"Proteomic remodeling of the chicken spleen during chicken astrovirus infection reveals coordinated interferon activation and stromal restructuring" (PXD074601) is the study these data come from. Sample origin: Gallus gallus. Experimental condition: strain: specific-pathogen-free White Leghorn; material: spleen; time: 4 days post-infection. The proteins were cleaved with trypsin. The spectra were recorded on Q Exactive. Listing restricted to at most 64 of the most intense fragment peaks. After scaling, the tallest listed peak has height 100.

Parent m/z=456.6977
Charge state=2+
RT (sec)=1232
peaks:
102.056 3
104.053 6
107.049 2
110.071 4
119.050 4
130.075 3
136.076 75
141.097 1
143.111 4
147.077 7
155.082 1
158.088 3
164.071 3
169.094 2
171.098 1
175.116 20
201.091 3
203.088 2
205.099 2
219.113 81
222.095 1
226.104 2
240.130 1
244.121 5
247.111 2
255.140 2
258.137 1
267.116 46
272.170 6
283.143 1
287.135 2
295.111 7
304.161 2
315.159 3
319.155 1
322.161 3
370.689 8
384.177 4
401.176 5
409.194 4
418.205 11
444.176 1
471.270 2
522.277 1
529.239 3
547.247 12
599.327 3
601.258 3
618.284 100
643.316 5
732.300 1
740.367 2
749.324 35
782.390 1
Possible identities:
1) YMAENER | secure, 99%
Formula: C37H57N11O14S | Share of listed intensity explained: 65% | Bond coverage: 6 of 6 | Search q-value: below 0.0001 | From protein: Endoplasmic reticulum transmembrane protein (BCAP29, E1C310) | Taxon: Gallus gallus
Labelled peaks: 175.12 (y1), 304.16 (y2), 418.21 (y3), 547.25 (y4), 618.28 (y5), 749.32 (y6), 295.11 (b2), 287.14 (y2-NH3), 401.18 (y3-NH3), 529.24 (y4-H2O), 601.26 (y5-NH3), 732.30 (y6-NH3), 267.12 (a2), 444.18 (int(AENE)), 102.06 (imm(E)), 104.05 (imm(M)), 136.08 (imm(Y))